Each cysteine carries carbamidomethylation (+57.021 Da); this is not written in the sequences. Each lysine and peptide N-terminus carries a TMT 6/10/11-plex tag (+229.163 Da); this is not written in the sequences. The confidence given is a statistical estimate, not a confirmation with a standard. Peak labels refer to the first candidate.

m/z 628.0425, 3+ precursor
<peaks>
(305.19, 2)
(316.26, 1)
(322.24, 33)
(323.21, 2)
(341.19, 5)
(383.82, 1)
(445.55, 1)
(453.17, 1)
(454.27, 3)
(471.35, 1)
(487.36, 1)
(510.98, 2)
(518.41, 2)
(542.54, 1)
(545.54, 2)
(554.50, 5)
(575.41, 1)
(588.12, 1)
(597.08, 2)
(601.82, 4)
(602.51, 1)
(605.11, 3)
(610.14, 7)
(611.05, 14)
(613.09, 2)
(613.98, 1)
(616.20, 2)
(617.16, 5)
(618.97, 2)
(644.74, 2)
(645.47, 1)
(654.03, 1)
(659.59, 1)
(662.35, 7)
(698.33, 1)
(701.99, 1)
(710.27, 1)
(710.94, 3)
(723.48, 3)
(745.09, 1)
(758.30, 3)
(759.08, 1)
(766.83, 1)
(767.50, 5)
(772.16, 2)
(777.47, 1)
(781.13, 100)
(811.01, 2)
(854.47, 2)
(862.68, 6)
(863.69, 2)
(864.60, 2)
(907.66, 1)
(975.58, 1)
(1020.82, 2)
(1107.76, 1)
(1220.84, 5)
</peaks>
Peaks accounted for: 322.24 = y2; 662.35 = y5; 862.68 = y7; 341.19 = b4^2; 454.27 = b6^2; 1020.82 = b7; 510.98 = b7^2; 554.50 = b8^2; 1220.84 = b9; 611.05 = b9^2; 723.48 = b11^2; 781.13 = b12^2; 854.47 = b13^2; 767.50 = y13-18^2; 772.16 = b12-18^2; 863.69 = y7 iso1
Peptide: TRPPLLISLPQDFR (99%)
Mods: only the fixed ones | Precursor error: +0.9 ppm | Intensity explained: 72% | Backbone bonds with an ion: 8 of 13 | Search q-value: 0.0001 | Protein's organism: Homo sapiens | Precursor neutral mass: 1881.106 Da

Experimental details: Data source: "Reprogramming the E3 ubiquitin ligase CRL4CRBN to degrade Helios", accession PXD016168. In terms of species, the sample is from Homo sapiens. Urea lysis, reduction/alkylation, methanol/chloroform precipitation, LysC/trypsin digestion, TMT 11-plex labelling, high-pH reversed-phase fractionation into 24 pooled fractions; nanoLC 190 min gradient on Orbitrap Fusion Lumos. Conditions of this sample: run type: fraction series; strain: Jurkat; material: cells; health: T-cell acute lymphoblastic leukemia cell line; time: 4 hours; tmt channels: vehicle (DMSO) x3, ALV1 1 µM, ALV2 1 µM; fraction: 14. Digested with trypsin. Spectra were recorded on Orbitrap Fusion Lumos using CID fragmentation. Fragment masses are of low resolution, good to about 0.5 m/z.